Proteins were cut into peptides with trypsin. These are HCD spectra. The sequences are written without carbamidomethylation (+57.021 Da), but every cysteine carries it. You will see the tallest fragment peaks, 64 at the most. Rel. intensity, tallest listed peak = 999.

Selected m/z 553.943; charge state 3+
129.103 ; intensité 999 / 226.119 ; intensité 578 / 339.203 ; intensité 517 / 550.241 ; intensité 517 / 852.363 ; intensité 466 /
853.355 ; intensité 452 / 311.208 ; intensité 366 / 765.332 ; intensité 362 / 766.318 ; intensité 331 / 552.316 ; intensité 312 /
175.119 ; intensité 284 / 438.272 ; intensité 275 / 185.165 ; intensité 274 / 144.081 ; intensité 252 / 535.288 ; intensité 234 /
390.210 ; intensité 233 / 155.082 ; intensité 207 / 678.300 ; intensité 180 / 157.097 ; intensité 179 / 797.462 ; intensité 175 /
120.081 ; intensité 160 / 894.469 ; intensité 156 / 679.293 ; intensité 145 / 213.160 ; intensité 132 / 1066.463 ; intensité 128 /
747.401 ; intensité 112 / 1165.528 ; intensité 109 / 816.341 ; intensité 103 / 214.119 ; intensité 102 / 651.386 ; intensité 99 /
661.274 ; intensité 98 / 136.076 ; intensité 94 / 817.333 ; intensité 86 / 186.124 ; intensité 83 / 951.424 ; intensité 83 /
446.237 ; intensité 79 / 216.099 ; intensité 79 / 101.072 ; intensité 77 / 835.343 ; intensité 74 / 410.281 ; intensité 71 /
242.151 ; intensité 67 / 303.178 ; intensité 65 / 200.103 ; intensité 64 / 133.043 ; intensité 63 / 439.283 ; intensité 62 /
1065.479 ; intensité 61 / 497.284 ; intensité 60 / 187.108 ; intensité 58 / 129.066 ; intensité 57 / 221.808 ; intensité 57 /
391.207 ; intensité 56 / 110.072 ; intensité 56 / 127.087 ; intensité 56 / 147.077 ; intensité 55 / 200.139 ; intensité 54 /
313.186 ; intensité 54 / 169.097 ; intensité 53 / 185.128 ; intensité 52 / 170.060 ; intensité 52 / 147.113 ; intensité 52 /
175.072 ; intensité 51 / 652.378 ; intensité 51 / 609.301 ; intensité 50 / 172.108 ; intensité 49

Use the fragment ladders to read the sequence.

Precursor m/z = 553.943, charge = 3+, neutral mass = 1658.807 Da.

With water plus a proton (19.018) as the starting point, the y ladder from the C-terminus reads:
y1 175.119: +156.101 = R
y2 303.178: +128.059 = Q
y3 390.210: +87.032 = S
y4 550.241: +160.031 = C(+57.02)
y5 678.300: +128.059 = Q
y6 765.332: +87.032 = S
y7 852.363: +87.031 = S
y8 951.424: +99.061 = V
y9 1066.463: +115.039 = maybe D
y10 1165.528: +99.065 = V
MH+ minus the last y ion: 494.29 = a gap of unknown composition

These singly charged ions give only part of the sequence: <494.29>V<115.039>VSSQCSQR.

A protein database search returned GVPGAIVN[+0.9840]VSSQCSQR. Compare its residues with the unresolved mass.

The gap of 494.29 is GVPGAI, calculated 494.285.
The gap of 115.039 is N[+0.9840], calculated 115.027.
Calculated mass 1658.805 Da; observed 1658.807 Da.

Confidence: 98%
Annotation: 175.119 y1, 303.178 y2, 390.210 y3, 550.241 y4, 678.300 y5, 765.332 y6, 852.363 y7, 951.424 y8, 1066.463 y9, 1165.528 y10, 157.097 b2, 661.274 y5-NH3, 835.343 y7-NH3, 129.103 a2, 226.119 int(PGA), 242.151 int(GAI), 339.203 int(PGAI), 438.272 int(PGAIV), 101.072 imm. Q, 133.043 imm. C(cam)